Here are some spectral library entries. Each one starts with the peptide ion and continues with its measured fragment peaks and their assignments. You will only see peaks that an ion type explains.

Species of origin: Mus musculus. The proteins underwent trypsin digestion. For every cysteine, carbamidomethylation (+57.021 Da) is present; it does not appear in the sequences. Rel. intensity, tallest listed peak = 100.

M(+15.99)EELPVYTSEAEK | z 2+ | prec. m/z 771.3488
277.085 <4> = b2
406.122 <22> = b3
476.243 <4> = y4
491.211 <10> = a4
501.198 <5> = b4-H2O
503.249 <5> = y9-H2O^2
519.207 <25> = b4
664.312 <18> = y6
827.374 <5> = y7
860.382 <4> = b7-H2O
926.442 <6> = y8
1023.493 <100> = y9
1136.598 <6> = y10
1265.614 <6> = y11
1541.705 <63> = p
Confidence: very strong, 99%

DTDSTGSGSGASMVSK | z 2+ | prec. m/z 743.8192
304.112 <5> = a3
314.099 <10> = b3-H2O
332.111 <4> = b3
401.131 <8> = b4-H2O
464.249 <6> = y4
502.176 <11> = b5-H2O
525.749 <5> = y12-H2O^2
551.286 <24> = y5
559.204 <4> = b6-H2O
577.209 <6> = b6
646.228 <12> = b7-H2O
679.341 <25> = y7
686.305 <4> = y15^2
721.273 <7> = b8
766.373 <21> = y8
823.391 <34> = y9
910.423 <22> = y10
918.341 <7> = b11-H2O
949.443 <7> = y11-H2O
967.445 <100> = y11
1005.356 <5> = b12-H2O
1050.473 <4> = y12-H2O
1068.489 <37> = y12
1155.525 <22> = y13
1270.557 <5> = y14
Confidence: very strong, 99%

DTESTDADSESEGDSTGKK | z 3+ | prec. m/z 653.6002
328.113 <34> = b3-H2O
620.263 <16> = y12^2
635.341 <24> = y6
692.349 <17> = y7
704.298 <23> = y14-H2O^2
713.313 <59> = y14^2
798.340 <17> = y16-H2O^2
821.403 <71> = y8
908.424 <100> = y9
1037.484 <22> = y10
1124.491 <15> = y11
1221.521 <20> = y12-H2O
1239.521 <43> = y12
1526.630 <68> = y15
1613.677 <86> = y16
1742.713 <78> = y17
Confidence: very strong, 99%

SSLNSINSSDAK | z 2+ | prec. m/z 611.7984
402.190 <32> = b4
420.205 <29> = y4
507.239 <46> = y5
621.287 <100> = y6
734.376 <79> = y7
821.403 <67> = y8
917.431 <24> = y9-H2O
1048.512 <39> = y10
Confidence: very strong, 99%

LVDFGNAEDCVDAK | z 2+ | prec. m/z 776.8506
316.147 <29> = y3-NH3
328.186 <100> = b3
390.175 <26> = int(FGNA)
592.275 <30> = y5
700.329 <31> = b7-NH3
707.304 <55> = y6
717.356 <27> = b7
720.305 <48> = y13^2
836.346 <97> = y7
907.385 <28> = y8
1078.440 <78> = y10
1225.527 <25> = y11
1340.531 <26> = y12
Confidence: very strong, 99%